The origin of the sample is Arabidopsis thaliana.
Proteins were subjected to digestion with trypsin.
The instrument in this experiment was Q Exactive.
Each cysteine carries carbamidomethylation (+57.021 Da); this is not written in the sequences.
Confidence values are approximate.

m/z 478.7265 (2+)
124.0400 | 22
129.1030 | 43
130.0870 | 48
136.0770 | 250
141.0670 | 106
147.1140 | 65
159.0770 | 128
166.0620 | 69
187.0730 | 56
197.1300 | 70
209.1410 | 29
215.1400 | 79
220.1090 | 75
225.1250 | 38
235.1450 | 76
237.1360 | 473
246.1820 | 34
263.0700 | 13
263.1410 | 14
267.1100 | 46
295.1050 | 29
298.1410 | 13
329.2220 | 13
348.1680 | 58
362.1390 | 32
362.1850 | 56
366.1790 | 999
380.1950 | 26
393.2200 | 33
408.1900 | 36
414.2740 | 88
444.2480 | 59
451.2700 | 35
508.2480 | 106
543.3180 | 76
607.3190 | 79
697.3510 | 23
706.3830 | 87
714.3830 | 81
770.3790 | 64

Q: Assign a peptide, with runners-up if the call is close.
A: GEYVDM[Oxidation]VK [0.99]

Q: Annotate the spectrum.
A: y1-H2O at 129.1030, y1-NH3 at 130.0870, imm. Y at 136.0770, y1 at 147.1140, a2 at 159.0770, b2 at 187.0730, y2 at 246.1820, y3-CH4SO at 329.2220, int. VDM[Oxidation] at 362.1390, y3 at 393.2200, y4-CH4SO at 444.2480, y4 at 508.2480, y5-CH4SO at 543.3180, y5 at 607.3190, y6-CH4SO at 706.3830, y6 at 770.3790